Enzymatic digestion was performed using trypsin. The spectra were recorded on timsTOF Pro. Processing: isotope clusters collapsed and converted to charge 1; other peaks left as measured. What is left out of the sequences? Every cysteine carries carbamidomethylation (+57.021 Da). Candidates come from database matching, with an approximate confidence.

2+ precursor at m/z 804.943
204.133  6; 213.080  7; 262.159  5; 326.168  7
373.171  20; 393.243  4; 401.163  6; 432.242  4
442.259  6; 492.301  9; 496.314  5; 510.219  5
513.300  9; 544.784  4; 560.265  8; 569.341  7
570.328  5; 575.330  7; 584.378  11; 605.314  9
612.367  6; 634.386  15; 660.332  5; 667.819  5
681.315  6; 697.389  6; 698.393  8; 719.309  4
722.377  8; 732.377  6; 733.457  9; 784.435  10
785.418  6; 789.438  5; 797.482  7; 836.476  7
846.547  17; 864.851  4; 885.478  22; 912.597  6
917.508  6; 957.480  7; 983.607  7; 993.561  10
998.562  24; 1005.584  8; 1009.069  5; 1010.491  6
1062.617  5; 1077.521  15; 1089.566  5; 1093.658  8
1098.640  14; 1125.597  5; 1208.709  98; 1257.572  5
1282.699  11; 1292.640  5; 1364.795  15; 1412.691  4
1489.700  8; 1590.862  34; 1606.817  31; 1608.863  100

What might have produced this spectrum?
1. EDGVPQHLVLFLGGK [99%]

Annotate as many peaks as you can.
m/z 204.133: y2
m/z 373.171: b7-H2O^2
m/z 401.163: b4
m/z 492.301: y9^2
m/z 544.784: b10^2
m/z 575.330: int. PQHLV
m/z 634.386: y6
m/z 733.457: y7
m/z 846.547: y8
m/z 957.480: b9-H2O
m/z 983.607: y9
m/z 1208.709: y11
m/z 1364.795: y13
m/z 1608.863: prec

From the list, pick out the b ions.
b4 and b10.

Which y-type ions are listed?
y2, y6, y7, y8, y9, y11 and y13.